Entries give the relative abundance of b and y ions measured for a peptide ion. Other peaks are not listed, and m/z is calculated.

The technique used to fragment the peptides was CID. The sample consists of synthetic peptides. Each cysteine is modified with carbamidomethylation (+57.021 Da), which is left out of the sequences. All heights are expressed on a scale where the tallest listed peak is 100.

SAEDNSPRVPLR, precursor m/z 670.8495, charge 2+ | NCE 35
[288.119,1] b3; [288.203,1] y2; [369.243,5] y6^2; [385.256,15] y3;
[403.146,1] b4; [412.759,3] y7^2; [429.191,1] b8^2; [469.780,100] y8^2;
[484.324,7] y4; [517.189,1] b5; [527.252,27] b10^2; [527.294,27] y9^2;
[583.794,1] b11^2; [591.815,3] y10^2; [604.221,2] b6; [627.333,2] y11^2;
[640.425,1] y5; [701.274,1] b7; [737.478,3] y6; [824.510,1] y7;
[857.375,6] b8; [938.553,1] y8; [956.443,9] b9; [1053.496,1] b10;
[1053.580,1] y9; [1166.580,17] b11; [1182.623,1] y10

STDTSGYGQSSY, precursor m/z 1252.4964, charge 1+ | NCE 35
[356.145,1] y3; [405.162,2] b4; [484.204,5] y4; [492.194,3] b5;
[541.225,16] y5; [549.215,5] b6; [704.289,27] y6; [712.278,55] b7;
[761.310,61] y7; [769.300,17] b8; [848.342,48] y8; [897.358,100] b9;
[949.390,43] y9; [984.391,69] b10; [1064.417,21] y10; [1071.422,63] b11;
[1165.464,1] y11

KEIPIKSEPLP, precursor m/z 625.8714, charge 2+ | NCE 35
[229.155,3] y2; [258.145,7] b2; [291.186,1] b5^2; [326.207,6] y3;
[355.234,2] b6^2; [371.229,47] b3; [392.234,1] y7^2; [440.761,4] y8^2;
[455.250,3] y4; [463.271,1] b8^2; [468.282,4] b4; [497.303,4] y9^2;
[511.798,11] b9^2; [542.282,4] y5; [568.340,100] b10^2; [581.366,26] b5;
[670.377,6] y6; [709.461,11] b6; [783.461,5] y7; [796.493,2] b7;
[880.514,65] y8; [925.535,14] b8; [993.598,14] y9; [1022.588,6] b9;
[1122.641,14] y10; [1135.672,23] b10

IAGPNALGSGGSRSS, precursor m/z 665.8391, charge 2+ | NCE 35
[193.082,1] y2; [242.150,1] b3; [319.149,1] y7^2; [339.203,1] b4;
[349.183,2] y3; [436.215,12] y4; [439.720,1] y10^2; [453.246,7] b5;
[493.237,6] y5; [524.283,8] b6; [545.268,37] y12^2; [550.258,16] y6;
[569.802,12] b13^2; [573.779,100] y13^2; [609.297,27] y14^2; [613.318,10] b14^2;
[637.290,27] y7; [637.367,27] b7; [694.311,72] y8; [694.388,72] b8;
[781.420,2] b9; [807.396,32] y9; [838.442,1] b10; [878.433,14] y10;
[895.463,1] b11; [982.495,1] b12; [992.476,3] y11; [1089.528,3] y12;
[1138.596,1] b13; [1146.550,10] y13; [1217.587,1] y14

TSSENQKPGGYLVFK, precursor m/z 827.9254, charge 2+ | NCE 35
[276.119,2] b3; [294.181,9] y2; [388.183,1] b7^2; [392.224,1] y7^2;
[393.250,5] y3; [405.162,1] b4; [465.220,1] b9^2; [493.731,1] b10^2;
[506.334,4] y4; [519.205,3] b5; [575.262,1] b11^2; [625.848,10] y11^2;
[631.804,3] b12^2; [647.263,9] b6; [669.397,2] y5; [681.338,4] b13^2;
[690.370,4] y12^2; [726.419,3] y6; [733.886,25] y13^2; [754.873,1] b14^2;
[775.358,13] b7; [777.402,6] y14^2; [783.440,5] y7; [872.411,2] b8;
[880.493,100] y8; [929.432,1] b9; [986.454,1] b10; [1008.588,21] y9;
[1136.646,4] y10; [1149.517,3] b11; [1250.689,5] y11; [1262.601,5] b12;
[1361.670,16] b13; [1379.732,1] y12; [1466.764,1] y13; [1508.738,4] b14;
[1553.796,1] y14